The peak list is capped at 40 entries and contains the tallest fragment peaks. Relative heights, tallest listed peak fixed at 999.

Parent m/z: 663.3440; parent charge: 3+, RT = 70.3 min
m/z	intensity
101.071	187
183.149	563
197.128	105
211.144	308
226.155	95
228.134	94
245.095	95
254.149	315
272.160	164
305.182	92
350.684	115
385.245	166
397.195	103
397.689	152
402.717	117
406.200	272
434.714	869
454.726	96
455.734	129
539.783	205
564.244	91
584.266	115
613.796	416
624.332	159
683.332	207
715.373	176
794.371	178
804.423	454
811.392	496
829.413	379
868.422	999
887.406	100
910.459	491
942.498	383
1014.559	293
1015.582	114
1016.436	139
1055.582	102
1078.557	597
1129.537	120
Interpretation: PKQDDVQVPLPM[Oxidation]YGVTGK - strong, 90%
Calculated mass: 1987.0085 Da
Precursor error: +0.9 ppm
Cleavages seen: 8 of 17
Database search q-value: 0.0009
Neutral mass: 1987.010 Da
Specificity: one end was not made by the enzyme
Fragment ions: 101.071 [immonium Q]; 183.149 [int. PL-CO]; 197.128 [int. VP]; 211.144 [int. PL]; 226.155 [b2]; 228.134 [int. VQ]; 245.095 [int. PM[Oxidation]]; 305.182 [y3]; 397.195 [b7-H2O++]; 397.689 [b7-NH3++]; 402.717 [y8-CH4SO++]; 406.200 [b7++]; 434.714 [y8++]; 455.734 [b8++]; 539.783 [y10++]; 564.244 [int. PM[Oxidation]YGV]; 584.266 [b5]; 624.332 [y6]; 683.332 [b6]; 794.371 [b7-NH3]; 804.423 [y8-CH4SO]; 811.392 [b7]; 868.422 [y8]; 910.459 [b8]; 1014.559 [y10-CH4SO]; 1078.557 [y10]

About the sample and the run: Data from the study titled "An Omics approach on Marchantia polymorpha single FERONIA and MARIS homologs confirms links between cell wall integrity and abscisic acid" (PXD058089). Biological source: Marchantia polymorpha. Thalli with rhizoids ground, urea/DTT extraction, chloroform-methanol precipitation, trypsin digest; pooled library SCX StageTip fractionation; EASY-nLC 1200 C18 nanoLC, Q Exactive Plus, data-dependent Top15 HCD. Experimental condition: run type: fraction series; material: thallus with rhizoids; pooled conditions: Tak-1, Tak-2, Mpfer-1, Mpmri-1; extract: strong cation exchange fractionation; fraction: SCX fraction 6. enzyme=trypsin. Recorded with HCD fragmentation (instrument: Q Exactive Plus).